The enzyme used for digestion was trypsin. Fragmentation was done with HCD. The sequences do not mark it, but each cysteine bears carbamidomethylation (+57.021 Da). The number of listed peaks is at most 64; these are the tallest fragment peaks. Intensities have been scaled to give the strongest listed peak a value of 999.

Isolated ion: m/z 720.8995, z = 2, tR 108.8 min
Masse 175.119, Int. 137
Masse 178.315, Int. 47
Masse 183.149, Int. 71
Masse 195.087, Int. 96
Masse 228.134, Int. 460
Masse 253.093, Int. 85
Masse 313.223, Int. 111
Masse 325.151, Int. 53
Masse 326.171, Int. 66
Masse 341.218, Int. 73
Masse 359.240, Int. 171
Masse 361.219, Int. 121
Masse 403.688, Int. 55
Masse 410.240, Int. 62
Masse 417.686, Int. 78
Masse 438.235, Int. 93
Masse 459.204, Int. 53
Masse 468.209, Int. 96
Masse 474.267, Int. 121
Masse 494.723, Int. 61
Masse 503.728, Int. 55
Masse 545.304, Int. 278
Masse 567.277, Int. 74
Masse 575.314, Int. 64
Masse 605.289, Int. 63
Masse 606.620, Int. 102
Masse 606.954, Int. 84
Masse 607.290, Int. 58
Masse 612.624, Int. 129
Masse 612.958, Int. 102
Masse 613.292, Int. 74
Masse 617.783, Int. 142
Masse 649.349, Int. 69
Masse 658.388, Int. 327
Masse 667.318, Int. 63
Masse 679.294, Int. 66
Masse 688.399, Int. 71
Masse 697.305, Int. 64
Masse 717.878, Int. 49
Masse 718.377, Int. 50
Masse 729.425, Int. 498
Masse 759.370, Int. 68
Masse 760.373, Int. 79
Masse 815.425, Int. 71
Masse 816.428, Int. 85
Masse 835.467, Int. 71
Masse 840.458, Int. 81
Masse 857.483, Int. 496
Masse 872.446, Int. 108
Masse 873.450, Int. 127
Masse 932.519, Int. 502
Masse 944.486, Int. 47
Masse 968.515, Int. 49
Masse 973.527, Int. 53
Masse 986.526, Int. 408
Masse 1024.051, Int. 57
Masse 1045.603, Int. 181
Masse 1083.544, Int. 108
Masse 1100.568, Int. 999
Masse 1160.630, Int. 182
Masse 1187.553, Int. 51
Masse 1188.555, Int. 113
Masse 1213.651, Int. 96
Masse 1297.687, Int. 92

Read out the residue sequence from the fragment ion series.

The uncharged mass of the precursor at m/z 720.8995 (2+) is 1439.784 Da.

y series (read from the C-terminus; start 19.018, water plus a proton):
y1 175.119: +156.101 = R
y3 359.240: +184.121 = a gap (could be A + L/I, in either order)
y4 474.267: +115.027 = D
y5 545.304: +71.037 = A
y6 658.388: +113.084 = L/I
y7 729.425: +71.037 = A
y8 857.483: +128.058 = Q
y9 986.526: +129.043 = E
y10 1100.568: +114.042 = N
y11 1213.651: +113.083 = L/I
From the last y ion to the whole peptide (MH+): 227.14 = a gap (could be A + R, or L/I + N, or Q + V, in either order)

With a proton (1.007) as the starting point, the b ladder from the N-terminus reads:
b(n) 228.134: +227.127 = a gap (could be A + R, or L/I + N, or Q + V, in either order)
b(n) 341.218: +113.084 = L/I

These steps get as far as [227.127]LNEQALAD[184.121]R, leaving the gaps open. Each L may be isoleucine.

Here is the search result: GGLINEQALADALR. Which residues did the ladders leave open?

GGL weighs 227.127, for the gap of 227.127.
AL weighs 184.121, for the gap of 184.121.
The whole peptide comes to 1439.773 Da, against 1439.784 measured.

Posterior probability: 90%
Ions assigned: 1100.568 y10+, 729.425 y7+, 857.483 y8+, 228.134 b3+, 986.526 y9+, 658.388 y6+, 545.304 y5+, 359.240 y3+, 175.119 y1+, 474.267 y4+, 313.223 a4+, 1083.544 y10-NH3+, 1213.651 y11+, 438.235 b5-NH3+, 840.458 y8-NH3+, 567.277 b6-NH3+, 341.218 b4+, 968.515 y9-H2O+